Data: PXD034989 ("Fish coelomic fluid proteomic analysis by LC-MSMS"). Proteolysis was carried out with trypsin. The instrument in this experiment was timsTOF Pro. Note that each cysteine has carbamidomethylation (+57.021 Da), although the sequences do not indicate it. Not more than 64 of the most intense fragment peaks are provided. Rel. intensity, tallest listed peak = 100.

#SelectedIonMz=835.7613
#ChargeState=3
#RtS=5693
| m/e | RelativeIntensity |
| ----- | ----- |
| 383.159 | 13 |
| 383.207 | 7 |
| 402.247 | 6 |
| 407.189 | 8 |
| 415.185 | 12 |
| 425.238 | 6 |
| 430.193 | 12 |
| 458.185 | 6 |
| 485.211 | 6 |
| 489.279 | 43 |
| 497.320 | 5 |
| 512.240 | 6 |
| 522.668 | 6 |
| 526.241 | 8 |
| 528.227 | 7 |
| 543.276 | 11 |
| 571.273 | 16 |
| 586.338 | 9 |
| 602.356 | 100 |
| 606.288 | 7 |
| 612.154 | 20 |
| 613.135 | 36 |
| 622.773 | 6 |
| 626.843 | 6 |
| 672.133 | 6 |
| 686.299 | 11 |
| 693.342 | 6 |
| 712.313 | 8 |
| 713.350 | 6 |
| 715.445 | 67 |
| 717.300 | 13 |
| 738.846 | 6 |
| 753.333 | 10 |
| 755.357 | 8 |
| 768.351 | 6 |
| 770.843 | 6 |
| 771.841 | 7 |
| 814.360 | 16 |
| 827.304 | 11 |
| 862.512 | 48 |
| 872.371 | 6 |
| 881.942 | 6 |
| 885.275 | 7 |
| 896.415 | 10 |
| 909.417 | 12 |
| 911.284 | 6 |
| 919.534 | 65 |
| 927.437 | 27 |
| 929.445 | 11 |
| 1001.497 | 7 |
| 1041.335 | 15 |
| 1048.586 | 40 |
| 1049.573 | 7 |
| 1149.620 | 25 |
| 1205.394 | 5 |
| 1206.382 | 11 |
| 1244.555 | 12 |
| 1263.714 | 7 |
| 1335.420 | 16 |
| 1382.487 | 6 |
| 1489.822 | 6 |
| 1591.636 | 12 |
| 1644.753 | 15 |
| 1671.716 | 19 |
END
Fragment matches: 602.356 y5, 715.445 y6, 919.534 y8, 862.512 y7, 489.279 y4, 1048.586 y9, 927.437 b9, 1149.620 y10, 571.273 b6, 814.360 b8, 383.159 b4-18, 430.193 a5, 415.185 int(EGLD), 909.417 b9-18, 543.276 a6, 686.299 b7, 458.185 b5, 402.247 y3
Proposed sequence: AAEEGLDQINSDLTEGFILSLNR - 0.90
Precursor error: +9.0 ppm | Intensity explained: 56% | Residues whose order the peaks leave open: A1-G5, N10-L13, L21-R23